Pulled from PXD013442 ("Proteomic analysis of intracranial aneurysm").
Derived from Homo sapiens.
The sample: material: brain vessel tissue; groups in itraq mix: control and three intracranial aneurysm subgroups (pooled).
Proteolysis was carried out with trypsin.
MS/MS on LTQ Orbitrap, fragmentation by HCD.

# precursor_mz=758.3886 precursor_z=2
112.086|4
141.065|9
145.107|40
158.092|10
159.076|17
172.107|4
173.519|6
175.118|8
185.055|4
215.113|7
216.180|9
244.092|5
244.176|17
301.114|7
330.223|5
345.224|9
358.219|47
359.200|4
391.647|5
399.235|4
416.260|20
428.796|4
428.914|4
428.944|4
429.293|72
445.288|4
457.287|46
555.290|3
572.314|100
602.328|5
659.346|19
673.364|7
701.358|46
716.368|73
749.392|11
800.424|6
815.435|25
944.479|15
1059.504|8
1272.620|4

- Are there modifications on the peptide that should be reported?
  Affirmative: an iTRAQ 4-plex tag on the N-terminus and carbamidomethylation on E9.

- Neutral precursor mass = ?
  Computed: 1514.763 Da. Method: (m/z − 1.00728) × 2.

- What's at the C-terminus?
  R, that is, arginine.

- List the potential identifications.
  [iTRAQ4plex]-VNVDEVGGE[Carbamidomethyl]ALGR - 90%

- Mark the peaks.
  112.086 is Imm-R-17 | 158.092 is y1-17 | 175.118 is y1 | 215.113 is y2-17 | 216.180 is a1 | 244.092 is int. GE[Carbamidomethyl] | 244.176 is b1 | 301.114 is int. GGE[Carbamidomethyl] | 330.223 is a2 | 345.224 is y3 | 358.219 is b2 | 399.235 is y4-17 | 416.260 is y4 | 429.293 is a3 | 457.287 is b3 | 555.290 is b4-17 | 572.314 is b4 | 602.328 is y5 | 659.346 is y6 | 673.364 is a5 | 701.358 is b5 | 716.368 is y7 | 749.392 is p-18^2 | 800.424 is b6 | 815.435 is y8 | 944.479 is y9 | 1059.504 is y10 | 1272.620 is y12